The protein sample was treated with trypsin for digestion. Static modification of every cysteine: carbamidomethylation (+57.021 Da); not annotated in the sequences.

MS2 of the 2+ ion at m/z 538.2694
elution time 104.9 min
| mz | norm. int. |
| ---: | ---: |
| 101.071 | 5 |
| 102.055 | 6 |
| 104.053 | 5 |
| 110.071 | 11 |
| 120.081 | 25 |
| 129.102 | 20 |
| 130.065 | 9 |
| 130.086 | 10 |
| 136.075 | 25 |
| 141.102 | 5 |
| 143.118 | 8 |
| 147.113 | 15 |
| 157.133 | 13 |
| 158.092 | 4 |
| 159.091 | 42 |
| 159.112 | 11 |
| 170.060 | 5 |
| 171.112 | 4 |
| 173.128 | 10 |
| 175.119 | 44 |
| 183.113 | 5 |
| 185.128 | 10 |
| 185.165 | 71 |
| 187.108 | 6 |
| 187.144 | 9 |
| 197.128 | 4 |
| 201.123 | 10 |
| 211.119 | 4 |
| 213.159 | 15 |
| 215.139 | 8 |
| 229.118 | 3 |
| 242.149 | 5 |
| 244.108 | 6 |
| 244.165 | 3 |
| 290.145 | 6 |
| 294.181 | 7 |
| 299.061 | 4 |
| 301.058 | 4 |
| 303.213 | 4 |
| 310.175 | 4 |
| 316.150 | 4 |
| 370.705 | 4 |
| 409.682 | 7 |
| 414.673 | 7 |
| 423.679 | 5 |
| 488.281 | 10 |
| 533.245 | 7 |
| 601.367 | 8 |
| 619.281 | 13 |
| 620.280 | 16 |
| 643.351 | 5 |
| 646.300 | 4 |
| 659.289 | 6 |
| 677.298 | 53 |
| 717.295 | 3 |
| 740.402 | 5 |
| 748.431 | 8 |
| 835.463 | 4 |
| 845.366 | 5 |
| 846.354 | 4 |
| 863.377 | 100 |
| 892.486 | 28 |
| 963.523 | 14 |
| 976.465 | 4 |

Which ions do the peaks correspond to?
y1-NH3 at 158.092; imm(W) at 159.091; y1 at 175.119; a2 at 185.165; b2 at 213.159; int. WG at 244.108; y2 at 290.145; y7-NH3++ at 423.679; y4 at 533.245; y5 at 620.280; y6-H2O at 659.289; y6 at 677.298; y7-H2O at 845.366; y7-NH3 at 846.354; y7 at 863.377; y8 at 976.465

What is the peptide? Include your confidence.
VIWGSGWDR (99%)
Probably mixed in: LAGSFIVVDR, charge 2, m/z 538.81; its peaks: b2 at 185.128; b3 at 242.149; y4 at 488.281; y5 at 601.367; y6 at 748.431; y7 at 835.463; y8 at 892.486; y9 at 963.523